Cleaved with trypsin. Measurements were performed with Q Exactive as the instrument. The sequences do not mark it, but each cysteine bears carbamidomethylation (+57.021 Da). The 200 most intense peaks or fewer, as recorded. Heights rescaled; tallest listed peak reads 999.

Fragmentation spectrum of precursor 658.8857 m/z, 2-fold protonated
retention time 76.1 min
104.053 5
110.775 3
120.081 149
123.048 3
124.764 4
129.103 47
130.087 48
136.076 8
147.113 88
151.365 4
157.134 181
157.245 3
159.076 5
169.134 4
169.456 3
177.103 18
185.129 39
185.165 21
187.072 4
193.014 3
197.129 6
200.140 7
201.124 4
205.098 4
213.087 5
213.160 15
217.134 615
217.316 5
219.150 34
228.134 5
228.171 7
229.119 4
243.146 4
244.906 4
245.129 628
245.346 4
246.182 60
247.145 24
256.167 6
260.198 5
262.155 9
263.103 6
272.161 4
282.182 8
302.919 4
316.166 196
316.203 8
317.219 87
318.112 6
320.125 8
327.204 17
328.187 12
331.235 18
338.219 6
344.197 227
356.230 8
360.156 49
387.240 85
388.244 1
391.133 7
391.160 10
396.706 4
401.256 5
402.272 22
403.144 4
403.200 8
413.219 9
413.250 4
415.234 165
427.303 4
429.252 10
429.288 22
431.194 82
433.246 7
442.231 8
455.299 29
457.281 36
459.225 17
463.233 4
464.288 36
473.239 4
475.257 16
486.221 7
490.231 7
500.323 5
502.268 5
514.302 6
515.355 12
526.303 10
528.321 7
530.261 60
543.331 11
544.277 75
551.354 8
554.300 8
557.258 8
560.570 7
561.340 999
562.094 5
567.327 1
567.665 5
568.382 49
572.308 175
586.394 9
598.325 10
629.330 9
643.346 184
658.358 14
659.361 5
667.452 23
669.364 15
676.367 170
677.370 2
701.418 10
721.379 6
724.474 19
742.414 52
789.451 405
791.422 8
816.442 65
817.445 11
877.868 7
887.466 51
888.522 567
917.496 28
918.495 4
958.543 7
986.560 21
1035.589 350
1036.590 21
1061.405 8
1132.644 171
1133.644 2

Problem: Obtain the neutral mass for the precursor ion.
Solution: First m/z − 1.00728, then × 2: 1315.757 Da.

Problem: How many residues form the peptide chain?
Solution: 12 residues in total.

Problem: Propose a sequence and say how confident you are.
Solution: AIPFVLDPFAVK (prob. 0.99)

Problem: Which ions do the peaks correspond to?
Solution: 147.113 y1; 246.182 y2; 317.219 y3; 464.288 y4; 561.340 y5; 676.367 y6; 789.451 y7; 888.522 y8; 1035.589 y9; 1132.644 y10; 185.129 b2; 282.182 b3; 429.252 b4; 528.321 b5; 129.103 y1-H2O; 130.087 y1-NH3; 228.171 y2-H2O; 157.134 a2; 401.256 a4; 500.323 a5; 185.165 internal VL-CO; 201.124 internal LD-CO; 213.087 internal DP; 213.160 internal VL; 217.134 internal PF-CO; 219.150 internal FV-CO; 229.119 internal LD; 245.129 internal PF; 247.145 internal FV; 316.166 internal PFA; 328.187 internal VLD; 344.197 internal PFV; 360.156 internal DPF; 415.234 internal PFAV; 431.194 internal DPFA; 457.281 internal IPFV; 473.239 internal LDPF; 475.257 internal FVLD; 572.308 internal PFVLD; 669.364 internal PFVLDP; 120.081 imm(F); 677.370 y6 iso1; 1036.590 y9 iso1; 1133.644 y10 iso1

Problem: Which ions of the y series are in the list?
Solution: y1, y2, y3, y4, y5, y6, y7, y8, y9 and y10.

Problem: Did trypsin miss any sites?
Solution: None present.

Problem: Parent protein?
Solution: L-ascorbate 6-phosphate lactonase (ulaG, A0A0B7GSZ2, Treponema phagedenis), residues 97 to 108.

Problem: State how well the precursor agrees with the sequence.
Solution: The calculated m/z equals 658.8843; accordingly, the error equals +2.2 ppm.